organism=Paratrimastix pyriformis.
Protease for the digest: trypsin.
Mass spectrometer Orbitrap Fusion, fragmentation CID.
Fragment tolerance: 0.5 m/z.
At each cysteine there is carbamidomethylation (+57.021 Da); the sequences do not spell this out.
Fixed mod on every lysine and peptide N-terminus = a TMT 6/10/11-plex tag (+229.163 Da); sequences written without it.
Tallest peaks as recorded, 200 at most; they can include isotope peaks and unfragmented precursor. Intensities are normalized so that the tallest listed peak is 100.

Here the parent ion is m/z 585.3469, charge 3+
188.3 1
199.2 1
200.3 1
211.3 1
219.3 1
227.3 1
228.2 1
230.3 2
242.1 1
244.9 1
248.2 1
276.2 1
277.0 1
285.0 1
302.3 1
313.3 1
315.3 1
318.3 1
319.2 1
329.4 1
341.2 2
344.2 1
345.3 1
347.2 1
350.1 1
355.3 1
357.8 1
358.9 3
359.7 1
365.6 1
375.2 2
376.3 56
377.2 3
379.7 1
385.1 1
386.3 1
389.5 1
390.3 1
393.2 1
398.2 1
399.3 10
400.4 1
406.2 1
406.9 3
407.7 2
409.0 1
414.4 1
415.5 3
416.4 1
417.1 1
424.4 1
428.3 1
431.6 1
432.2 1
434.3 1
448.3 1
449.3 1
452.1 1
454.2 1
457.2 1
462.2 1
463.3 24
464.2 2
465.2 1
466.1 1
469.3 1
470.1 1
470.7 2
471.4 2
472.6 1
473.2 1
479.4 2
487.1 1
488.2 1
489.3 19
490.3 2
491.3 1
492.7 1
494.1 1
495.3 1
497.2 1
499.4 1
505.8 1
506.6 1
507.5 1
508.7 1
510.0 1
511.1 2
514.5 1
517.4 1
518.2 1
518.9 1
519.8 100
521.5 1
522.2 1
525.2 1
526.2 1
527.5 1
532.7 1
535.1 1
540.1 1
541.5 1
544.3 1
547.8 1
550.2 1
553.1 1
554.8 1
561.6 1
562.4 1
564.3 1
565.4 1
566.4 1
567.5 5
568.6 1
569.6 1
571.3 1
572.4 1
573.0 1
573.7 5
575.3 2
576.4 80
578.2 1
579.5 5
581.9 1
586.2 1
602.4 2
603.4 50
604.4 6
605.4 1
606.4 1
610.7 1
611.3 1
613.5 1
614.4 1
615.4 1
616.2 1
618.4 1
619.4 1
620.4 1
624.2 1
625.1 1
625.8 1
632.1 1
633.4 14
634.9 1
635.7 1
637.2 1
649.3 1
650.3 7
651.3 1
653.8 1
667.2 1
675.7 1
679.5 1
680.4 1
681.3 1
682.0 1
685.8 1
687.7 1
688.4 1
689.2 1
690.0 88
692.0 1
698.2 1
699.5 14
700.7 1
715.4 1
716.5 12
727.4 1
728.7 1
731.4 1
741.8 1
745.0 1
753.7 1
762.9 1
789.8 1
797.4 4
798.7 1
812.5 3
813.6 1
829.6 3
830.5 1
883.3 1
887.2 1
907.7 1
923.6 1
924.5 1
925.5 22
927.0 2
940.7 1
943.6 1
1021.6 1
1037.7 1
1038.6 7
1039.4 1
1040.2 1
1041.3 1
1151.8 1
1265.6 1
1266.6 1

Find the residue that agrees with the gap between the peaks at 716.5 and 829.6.
The gap is 113.1, which matches leucine or isoleucine (L/I), residue mass 113.1.

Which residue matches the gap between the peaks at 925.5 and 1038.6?
Spacing 113.1 -> leucine or isoleucine (L/I), residue mass 113.1.

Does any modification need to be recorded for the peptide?
The answer is no.

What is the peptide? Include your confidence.
YADAFQLLNLK, probability 99%

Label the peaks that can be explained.
376.3 = y1, 489.3 = y2, 603.4 = y3, 716.5 = y4, 358.9 = y4 2+, 829.6 = y5, 415.5 = y5 2+, 650.3 = b4, 797.4 = b5, 399.3 = b5 2+, 925.5 = b6, 463.3 = b6 2+, 1038.6 = b7, 519.8 = b7 2+, 576.4 = b8 2+, 633.4 = b9 2+, 690.0 = b10 2+, 699.5 = y4-NH3, 812.5 = y5-NH3, 567.5 = b8-H2O 2+, 377.2 = y1 iso1, 490.3 = y2 iso1, 604.4 = y3 iso1, 651.3 = b4 iso1, 813.6 = y5-NH3 iso1, 830.5 = y5 iso1

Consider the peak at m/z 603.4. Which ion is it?
The ion y3 accounts for m/z 603.4: the last 3 residues (NLK), charge 1+.

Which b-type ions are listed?
b4, b5, b6, b7, b8, b9 and b10.

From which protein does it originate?
PPM-type phosphatase domain-containing protein (PAPYR_430, A0ABQ8UVP2), residues 93 to 103.

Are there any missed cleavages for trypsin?
Missed sites: 0.